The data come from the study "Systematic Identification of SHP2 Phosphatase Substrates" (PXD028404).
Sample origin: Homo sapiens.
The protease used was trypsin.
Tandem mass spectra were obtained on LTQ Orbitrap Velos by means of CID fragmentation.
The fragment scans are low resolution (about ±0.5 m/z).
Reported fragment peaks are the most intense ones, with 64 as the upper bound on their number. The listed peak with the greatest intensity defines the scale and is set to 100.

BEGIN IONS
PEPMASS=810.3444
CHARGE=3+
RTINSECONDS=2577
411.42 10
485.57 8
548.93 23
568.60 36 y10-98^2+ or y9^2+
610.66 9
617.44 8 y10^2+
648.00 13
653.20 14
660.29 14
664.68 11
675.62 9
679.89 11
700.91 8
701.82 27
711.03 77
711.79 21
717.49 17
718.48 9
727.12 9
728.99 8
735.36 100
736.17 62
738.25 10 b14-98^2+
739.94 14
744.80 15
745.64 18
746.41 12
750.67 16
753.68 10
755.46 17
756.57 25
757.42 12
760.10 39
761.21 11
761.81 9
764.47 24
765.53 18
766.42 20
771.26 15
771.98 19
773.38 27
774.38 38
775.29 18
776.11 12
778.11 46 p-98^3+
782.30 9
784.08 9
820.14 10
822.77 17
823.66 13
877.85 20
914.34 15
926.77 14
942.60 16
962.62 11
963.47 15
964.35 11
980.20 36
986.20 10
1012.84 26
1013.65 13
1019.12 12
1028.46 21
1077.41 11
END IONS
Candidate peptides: {"M(ox)ETEADAPS(ph)PAPS(ph)LGERLEPR": 0.85, "M(ox)ET(ph)EADAPSPAPS(ph)LGERLEPR": 0.05}
The fragments leave the site open.
PTMs: oxidation on M1, phosphorylation on S9 and phosphorylation on S13; Cleavages seen: 1 of 20; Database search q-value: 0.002; From protein: Chromodomain-helicase-DNA-binding protein 3 (CHD3, Q12873); Position in protein: 1593-1613